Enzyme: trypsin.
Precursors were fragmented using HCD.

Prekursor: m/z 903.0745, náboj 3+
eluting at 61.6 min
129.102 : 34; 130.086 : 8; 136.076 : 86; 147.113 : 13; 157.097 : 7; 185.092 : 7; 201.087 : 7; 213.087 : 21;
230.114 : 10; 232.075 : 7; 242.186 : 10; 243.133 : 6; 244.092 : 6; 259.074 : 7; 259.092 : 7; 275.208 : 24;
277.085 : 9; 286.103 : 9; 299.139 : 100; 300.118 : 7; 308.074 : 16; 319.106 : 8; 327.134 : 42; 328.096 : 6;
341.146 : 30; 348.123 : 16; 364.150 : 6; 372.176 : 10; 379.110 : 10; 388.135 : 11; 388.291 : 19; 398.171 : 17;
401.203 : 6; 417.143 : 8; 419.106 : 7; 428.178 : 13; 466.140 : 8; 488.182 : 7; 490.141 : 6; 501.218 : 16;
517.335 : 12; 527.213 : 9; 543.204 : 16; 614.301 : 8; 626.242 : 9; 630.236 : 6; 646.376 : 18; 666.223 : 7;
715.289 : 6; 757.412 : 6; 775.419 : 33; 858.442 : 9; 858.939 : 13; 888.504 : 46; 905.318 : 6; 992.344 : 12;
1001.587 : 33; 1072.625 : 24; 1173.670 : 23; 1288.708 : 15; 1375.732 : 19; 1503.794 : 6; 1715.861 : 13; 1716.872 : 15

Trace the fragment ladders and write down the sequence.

Precursor m/z 903.0745, charge 3+, neutral mass 2706.202 Da.

In the y series, reading runs from the C-terminus and begins at water plus a proton (19.018):
y1 147.113: +128.095 = K
y2 275.208: +128.095 = K
y3 388.291: +113.083 = L/I
y4 517.335: +129.044 = E
y5 646.376: +129.041 = E
y6 775.419: +129.043 = E
y7 888.504: +113.085 = L/I
y8 1001.587: +113.083 = L/I
y9 1072.625: +71.038 = A
y10 1173.670: +101.045 = T
y11 1288.708: +115.038 = D
y12 1375.732: +87.024 = S
y13 1503.794: +128.062 = Q
y15 1715.861: +212.067 = a gap consistent with D + P
Subtract the last y ion from the whole peptide (MH+): 991.35 = residues left unassigned

b series | from N-terminus | start H+ (1.007):
b2 327.134: +326.127 = a gap consistent with Y + Y
b3 398.171: +71.037 = A
b4 527.213: +129.042 = E
b? 905.318: +378.105 = residues left unassigned
b? 992.344: +87.026 = S

So far the sequence reads {326.127}AE{378.105}S{212.067}QSDTALLEEELKK, with masses in place of the unread parts. Read L as L or I.

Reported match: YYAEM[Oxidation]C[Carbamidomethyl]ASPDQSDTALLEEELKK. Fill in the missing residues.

- YY: calculated 326.127, observed 326.127
- M[Oxidation]C[Carbamidomethyl]A: calculated 378.103, observed 378.105
- PD: calculated 212.080, observed 212.067
Calculated mass 2706.204 Da; observed 2706.202 Da.

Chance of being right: 99%
Labelled peaks: 129.102 y1-H2O; 130.086 y1-NH3; 136.076 imm Y; 147.113 y1; 157.097 int SP-CO; 185.092 int SP; 201.087 int AE; 213.087 int PD; 232.075 int C[Carbamidomethyl]A; 242.186 int LK; 243.133 int LE; 244.092 int DQ; 259.074 int EM[Oxidation]-H2O; 259.092 int EE; 275.208 y2; 277.085 int EM[Oxidation]; 299.139 a2; 300.118 int SPD; 308.074 int M[Oxidation]C[Carbamidomethyl]; 319.106 int C[Carbamidomethyl]AS; 327.134 b2; 341.146 int PDQ; 348.123 int AEM[Oxidation]; 364.150 int YAE; 372.176 int LEE; 379.110 int M[Oxidation]C[Carbamidomethyl]A; 388.135 int EEE; 388.291 y3; 398.171 b3; 401.203 int DTAL; 428.178 int SPDQ; 466.140 int M[Oxidation]C[Carbamidomethyl]AS; 501.218 int LEEE; 517.335 y4; 527.213 b4; 543.204 int PDQSD; 646.376 y5; 757.412 y6-H2O; 775.419 y6; 858.442 y15^2; 858.939 y15^2 13C; 888.504 y7; 905.318 b7; 992.344 b8; 1001.587 y8; 1072.625 y9; 1173.670 y10; 1288.708 y11; 1375.732 y12; 1503.794 y13; 1715.861 y15; 1716.872 y15 13C